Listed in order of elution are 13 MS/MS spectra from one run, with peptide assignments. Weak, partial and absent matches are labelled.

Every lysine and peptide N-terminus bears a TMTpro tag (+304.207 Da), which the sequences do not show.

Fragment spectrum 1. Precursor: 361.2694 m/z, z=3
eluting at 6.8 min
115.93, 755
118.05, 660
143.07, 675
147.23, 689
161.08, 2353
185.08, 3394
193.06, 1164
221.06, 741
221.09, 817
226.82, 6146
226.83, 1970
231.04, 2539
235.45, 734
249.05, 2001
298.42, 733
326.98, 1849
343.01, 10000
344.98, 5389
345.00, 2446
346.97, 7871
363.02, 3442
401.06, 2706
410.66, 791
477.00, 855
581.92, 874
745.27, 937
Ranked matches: no reliable match

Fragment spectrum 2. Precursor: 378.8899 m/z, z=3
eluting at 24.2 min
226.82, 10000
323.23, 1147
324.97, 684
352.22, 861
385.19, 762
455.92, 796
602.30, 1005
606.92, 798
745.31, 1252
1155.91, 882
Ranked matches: no reliable match

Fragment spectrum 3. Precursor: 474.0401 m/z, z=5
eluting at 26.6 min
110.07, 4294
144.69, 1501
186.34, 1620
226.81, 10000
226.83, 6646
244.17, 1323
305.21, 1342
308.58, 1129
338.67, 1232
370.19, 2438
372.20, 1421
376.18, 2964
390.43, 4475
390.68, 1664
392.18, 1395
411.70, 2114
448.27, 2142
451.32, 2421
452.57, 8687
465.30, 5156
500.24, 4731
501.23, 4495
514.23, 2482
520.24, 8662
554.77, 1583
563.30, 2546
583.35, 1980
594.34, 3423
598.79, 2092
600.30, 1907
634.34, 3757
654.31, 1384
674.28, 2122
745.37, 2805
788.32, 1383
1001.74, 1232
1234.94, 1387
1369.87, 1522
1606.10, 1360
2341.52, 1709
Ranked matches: not identified

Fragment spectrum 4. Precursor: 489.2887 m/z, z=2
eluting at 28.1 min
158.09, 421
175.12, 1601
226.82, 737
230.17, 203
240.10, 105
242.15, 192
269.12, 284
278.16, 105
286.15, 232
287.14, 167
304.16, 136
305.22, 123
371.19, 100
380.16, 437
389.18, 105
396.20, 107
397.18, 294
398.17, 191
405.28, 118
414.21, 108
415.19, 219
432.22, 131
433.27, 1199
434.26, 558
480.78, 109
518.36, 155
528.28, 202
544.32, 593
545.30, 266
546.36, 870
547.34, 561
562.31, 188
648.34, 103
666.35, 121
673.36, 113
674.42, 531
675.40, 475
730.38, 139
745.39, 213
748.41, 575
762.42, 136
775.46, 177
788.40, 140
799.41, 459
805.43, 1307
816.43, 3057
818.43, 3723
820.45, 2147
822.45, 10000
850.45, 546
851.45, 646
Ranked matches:
1) AGLAGER (very low, 35%)
Peak assignments:
y(1): 175.12
b(2): 433.27
b(3): 546.36
b(5): 674.42
y(1)-NH3: 158.09
y(5): 545.30
y(2)-H2O: 286.15
y(4)-NH3: 415.19
y(5)-NH3: 528.28
y(2)-NH3: 287.14
a(3): 518.36
y(2): 304.16
y(4): 432.22
cleaved tag: 305.22
a(2): 405.28
p-NH3(2+): 480.78
y(4)-H2O: 414.21

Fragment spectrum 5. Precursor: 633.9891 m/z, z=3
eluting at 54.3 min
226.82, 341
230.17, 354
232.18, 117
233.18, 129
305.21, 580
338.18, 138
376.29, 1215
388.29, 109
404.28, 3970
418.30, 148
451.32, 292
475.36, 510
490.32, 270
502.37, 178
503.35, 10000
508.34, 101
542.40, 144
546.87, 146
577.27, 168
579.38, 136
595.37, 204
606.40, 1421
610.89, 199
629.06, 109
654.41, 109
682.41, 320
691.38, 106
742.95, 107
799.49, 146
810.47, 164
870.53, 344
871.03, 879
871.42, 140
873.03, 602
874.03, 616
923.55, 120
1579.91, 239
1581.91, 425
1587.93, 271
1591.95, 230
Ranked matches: not identified

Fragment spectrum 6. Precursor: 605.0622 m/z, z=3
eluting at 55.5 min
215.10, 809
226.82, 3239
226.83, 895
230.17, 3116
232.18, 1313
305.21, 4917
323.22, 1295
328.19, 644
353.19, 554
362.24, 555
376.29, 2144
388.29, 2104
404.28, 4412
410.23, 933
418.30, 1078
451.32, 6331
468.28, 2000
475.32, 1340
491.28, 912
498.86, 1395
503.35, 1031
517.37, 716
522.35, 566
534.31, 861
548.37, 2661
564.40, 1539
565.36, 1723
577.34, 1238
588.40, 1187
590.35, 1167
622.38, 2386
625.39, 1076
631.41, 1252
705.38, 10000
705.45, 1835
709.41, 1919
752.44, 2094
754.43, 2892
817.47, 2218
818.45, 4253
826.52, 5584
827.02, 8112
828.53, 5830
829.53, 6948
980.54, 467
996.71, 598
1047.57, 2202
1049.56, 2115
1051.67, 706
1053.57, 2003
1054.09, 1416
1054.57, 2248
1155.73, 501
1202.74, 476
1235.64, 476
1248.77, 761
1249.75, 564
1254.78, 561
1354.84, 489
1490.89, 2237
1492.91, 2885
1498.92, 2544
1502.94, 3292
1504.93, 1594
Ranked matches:
1) VVQADKLK (fairly high, 90%)
Bonds covered: 6 of 7
Peak assignments:
y(1): 451.32
cleaved tag: 305.21
b(1): 404.28
b(5): 817.47
a(1): 376.29
y(7)(2+): 705.45
y(2): 564.40
y(3)(2+): 498.86
b(3): 631.41
b(6)(2+): 625.39
b(2): 503.35
y(3): 996.71

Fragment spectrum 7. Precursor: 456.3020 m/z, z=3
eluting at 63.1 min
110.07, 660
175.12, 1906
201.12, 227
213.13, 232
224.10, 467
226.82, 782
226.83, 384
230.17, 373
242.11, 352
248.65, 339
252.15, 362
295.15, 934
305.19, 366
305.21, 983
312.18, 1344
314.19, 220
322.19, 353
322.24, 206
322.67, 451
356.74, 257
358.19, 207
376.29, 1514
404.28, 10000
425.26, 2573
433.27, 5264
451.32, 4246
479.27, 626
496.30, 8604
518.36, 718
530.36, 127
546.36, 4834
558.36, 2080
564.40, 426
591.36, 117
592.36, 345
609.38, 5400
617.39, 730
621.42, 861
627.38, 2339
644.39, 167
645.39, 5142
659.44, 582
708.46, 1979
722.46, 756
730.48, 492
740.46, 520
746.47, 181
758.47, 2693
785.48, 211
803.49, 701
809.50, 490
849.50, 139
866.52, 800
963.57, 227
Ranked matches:
1) QIISGIK (fairly high, 90%)
Bonds covered: 6 of 6
Peak assignments:
b(1): 433.27
b(2): 546.36
y(1): 451.32
y(4): 708.46
cleaved tag: 305.21
y(3): 621.42
a(2): 518.36
b(5): 803.49
b(3): 659.44
y(2): 564.40
b(5)-H2O: 785.48
b(4): 746.47
Probably mixed in: VPGSLIALHR (3+, m/z 456.29): y(1) 175.12, y(2) 312.18, y(3) 425.26, y(4) 496.30, b(3) 558.36, y(5) 609.38, b(4) 645.39, y(6) 722.46, b(5) 758.47, y(7) 809.50, y(8) 866.52, y(9) 963.57

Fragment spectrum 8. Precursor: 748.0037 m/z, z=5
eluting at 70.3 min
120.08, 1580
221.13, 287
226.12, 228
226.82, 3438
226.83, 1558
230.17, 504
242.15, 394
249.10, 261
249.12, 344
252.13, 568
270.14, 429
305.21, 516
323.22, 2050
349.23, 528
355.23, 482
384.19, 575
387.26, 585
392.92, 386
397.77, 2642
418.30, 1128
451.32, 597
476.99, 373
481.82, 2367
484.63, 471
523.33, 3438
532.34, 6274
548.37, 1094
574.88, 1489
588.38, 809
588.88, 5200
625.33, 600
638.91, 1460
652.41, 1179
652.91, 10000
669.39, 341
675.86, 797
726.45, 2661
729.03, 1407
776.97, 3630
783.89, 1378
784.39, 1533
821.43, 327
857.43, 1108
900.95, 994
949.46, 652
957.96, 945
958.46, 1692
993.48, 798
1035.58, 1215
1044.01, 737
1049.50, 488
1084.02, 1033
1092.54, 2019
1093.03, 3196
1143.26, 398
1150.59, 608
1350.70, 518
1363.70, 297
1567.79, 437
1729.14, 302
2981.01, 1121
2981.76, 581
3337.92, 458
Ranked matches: unassigned

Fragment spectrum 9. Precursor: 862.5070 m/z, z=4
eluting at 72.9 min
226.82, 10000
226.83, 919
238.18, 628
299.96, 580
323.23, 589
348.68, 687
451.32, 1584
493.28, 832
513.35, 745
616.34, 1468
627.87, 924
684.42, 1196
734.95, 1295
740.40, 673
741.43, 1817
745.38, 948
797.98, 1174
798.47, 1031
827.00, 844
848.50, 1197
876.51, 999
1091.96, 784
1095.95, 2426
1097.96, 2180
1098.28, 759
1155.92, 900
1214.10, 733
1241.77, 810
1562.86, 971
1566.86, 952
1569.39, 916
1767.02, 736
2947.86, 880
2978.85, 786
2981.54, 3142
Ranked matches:
1) MLKESGLNITPADNLTDAAKK (fairly high, 90%)
Bonds covered: 9 of 20
Peak assignments:
b(8)(2+): 741.43
y(1): 451.32
y(8)(2+): 734.95
b(10)(2+): 848.50
b(7)(2+): 684.42
b(9)(2+): 797.98
y(11)(2+): 876.51
b(6)(2+): 627.87
y(6): 1241.77
y(4)(2+): 513.35

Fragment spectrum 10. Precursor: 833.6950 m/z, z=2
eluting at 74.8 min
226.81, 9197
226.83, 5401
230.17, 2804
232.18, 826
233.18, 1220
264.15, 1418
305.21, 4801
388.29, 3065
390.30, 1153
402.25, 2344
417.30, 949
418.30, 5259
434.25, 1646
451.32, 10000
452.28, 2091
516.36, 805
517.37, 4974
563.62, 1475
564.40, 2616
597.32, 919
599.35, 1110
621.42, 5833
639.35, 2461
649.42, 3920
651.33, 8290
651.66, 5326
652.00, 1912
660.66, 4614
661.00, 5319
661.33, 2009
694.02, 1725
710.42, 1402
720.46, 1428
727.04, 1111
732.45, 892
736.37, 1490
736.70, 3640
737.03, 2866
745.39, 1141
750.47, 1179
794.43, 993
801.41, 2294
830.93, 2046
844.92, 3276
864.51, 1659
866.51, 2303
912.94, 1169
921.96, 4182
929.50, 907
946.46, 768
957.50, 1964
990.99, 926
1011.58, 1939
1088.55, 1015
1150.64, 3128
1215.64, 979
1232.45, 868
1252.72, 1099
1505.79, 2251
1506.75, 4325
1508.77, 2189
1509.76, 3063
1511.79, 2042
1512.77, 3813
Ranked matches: unknown
Seems to contain ions of: FFSDGVMQK (2+, m/z 833.96): y(1) 451.32, b(2) 599.35, y(3) 710.42, b(4) 801.41, y(5) 866.51, b(6) 957.50, b(7) 1088.55, y(8) 1215.64

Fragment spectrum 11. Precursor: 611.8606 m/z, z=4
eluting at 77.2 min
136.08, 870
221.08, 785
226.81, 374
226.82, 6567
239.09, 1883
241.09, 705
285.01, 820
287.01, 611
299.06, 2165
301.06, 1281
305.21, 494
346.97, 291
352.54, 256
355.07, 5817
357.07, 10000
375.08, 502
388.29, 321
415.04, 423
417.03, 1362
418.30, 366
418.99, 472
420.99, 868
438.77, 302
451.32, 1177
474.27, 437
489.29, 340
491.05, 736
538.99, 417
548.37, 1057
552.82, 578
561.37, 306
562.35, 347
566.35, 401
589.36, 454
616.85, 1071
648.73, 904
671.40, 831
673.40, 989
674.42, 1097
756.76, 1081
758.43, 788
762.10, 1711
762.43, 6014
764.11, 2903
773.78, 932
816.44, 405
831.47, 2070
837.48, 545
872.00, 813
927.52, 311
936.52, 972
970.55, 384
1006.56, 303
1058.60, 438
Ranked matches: unknown

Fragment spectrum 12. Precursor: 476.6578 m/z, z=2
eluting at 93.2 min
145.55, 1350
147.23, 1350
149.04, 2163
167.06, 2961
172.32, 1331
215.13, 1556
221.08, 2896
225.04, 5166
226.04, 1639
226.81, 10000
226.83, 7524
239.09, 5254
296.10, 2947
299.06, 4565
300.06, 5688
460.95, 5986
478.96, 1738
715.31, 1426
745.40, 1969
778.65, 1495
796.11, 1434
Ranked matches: none found

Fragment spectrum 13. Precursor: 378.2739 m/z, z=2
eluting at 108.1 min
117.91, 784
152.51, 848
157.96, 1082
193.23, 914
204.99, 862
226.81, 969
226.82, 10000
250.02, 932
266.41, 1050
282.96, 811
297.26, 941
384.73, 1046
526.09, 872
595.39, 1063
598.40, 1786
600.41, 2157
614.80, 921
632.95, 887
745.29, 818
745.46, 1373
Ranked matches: no peptide assigned

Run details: Sample organism: Bdellovibrio bacteriovorus HD100. Cell pellets boiled in SDS/DTT, SP3 cleanup, trypsin digestion, TMTpro 18-plex labelling with pooled reference, high-pH reversed-phase prefractionation into 9 pools, nano-LC C18 DDA on Orbitrap with HCD. Sample details: strain: HD100 and K-12 MG1655; material: cell pellet; genotype: wild type; medium: Ca/HEPES buffer. Protein cleavage by trypsin. Spectra were acquired on Orbitrap Fusion Lumos.